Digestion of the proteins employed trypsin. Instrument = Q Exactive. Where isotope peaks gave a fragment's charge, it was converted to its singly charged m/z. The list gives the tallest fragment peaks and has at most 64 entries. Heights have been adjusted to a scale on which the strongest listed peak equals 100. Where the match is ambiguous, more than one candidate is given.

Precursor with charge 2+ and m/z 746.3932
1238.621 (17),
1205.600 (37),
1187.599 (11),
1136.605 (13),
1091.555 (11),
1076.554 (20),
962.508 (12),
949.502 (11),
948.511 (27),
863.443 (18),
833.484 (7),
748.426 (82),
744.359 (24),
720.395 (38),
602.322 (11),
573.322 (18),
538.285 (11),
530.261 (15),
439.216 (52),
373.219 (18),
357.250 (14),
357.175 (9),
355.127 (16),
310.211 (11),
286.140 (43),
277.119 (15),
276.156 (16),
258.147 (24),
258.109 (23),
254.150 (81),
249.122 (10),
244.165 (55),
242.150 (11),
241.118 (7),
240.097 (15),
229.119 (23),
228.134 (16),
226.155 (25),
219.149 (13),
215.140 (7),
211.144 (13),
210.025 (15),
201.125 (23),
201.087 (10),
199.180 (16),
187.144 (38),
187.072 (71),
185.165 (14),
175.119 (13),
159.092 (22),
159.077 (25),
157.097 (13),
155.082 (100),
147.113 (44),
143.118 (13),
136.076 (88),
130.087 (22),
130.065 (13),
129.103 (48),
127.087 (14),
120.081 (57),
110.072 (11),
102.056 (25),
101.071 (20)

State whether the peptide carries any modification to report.
Negative.

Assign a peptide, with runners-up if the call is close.
PGVFEVDPLVYEK
ID confidence: very high

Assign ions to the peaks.
155.082  b2
136.076  Imm-Y
748.426  y6
254.150  b3
120.081  Imm-F
439.216  y3
129.103  y1-H2O
147.113  y1
102.056  Imm-E
226.155  a3
258.147  y2-H2O
744.359  b7
229.119  int. EV
201.125  int. EV-CO
130.087  y1-NH3
863.443  y7
1238.621  y10
276.156  y2
277.119  int. FE
530.261  b5
127.087  a2
157.097  int. GV
211.144  int. PL
962.508  y8
538.285  y4
1091.555  y9
602.322  int. PLVYE
310.211  int. PLV
249.122  int. FE-CO

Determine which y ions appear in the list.
y1, y2, y3, y4, y6, y7, y8, y9 and y10.